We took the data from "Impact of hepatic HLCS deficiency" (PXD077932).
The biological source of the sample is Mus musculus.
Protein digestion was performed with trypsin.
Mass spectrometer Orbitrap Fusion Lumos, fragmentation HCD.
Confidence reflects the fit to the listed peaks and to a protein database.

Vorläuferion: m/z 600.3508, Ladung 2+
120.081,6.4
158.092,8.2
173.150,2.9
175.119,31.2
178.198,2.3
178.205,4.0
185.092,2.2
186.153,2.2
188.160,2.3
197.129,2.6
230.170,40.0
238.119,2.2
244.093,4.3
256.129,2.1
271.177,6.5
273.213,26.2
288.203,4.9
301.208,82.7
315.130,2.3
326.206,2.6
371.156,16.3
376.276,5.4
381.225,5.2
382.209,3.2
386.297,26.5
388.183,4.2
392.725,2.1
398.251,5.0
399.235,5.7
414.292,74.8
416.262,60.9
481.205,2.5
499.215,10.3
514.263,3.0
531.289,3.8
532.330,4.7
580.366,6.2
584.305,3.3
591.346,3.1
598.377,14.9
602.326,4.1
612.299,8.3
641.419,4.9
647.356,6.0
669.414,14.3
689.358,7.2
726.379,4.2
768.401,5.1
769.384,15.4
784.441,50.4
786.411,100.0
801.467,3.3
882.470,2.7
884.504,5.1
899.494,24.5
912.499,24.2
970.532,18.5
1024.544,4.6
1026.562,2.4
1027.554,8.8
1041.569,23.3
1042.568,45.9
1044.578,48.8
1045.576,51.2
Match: (+229.16)-AIPSADQIR (very high)
Mods: a TMT 6/10/11-plex tag on the N-terminus | Error: -0.2 ppm | Protein match: Protein ERGIC-53 (Lman1, Q9D0F3) | Species: Mus musculus | Neutral mass: 1198.687 Da | Residues the ladder does not order: none
Ion assignments: y1-NH3 (158.092), y1 (175.119), internal PS (185.092), tag ion (230.170), internal PSA-H2O (238.119), internal DQ (244.093), internal PSA (256.129), y2-NH3 (271.177), a1 (273.213), y2 (288.203), b1 (301.208), internal ADQ (315.130), internal PSAD (371.156), a2 (386.297), y3-H2O (398.251), y3-NH3 (399.235), b2 (414.292), y3 (416.262), internal PSADQ (499.215), y4-NH3 (514.263), y4 (531.289), b4-H2O (580.366), parent-H2O++ (591.346), b4 (598.377), y5 (602.326), internal PSADQI (612.299), a5 (641.419), b5 (669.414), y6 (689.358), y7-H2O (768.401), y7-NH3 (769.384), b6 (784.441), y7 (786.411), y8-NH3 (882.470), a7 (884.504), y8 (899.494), b7 (912.499)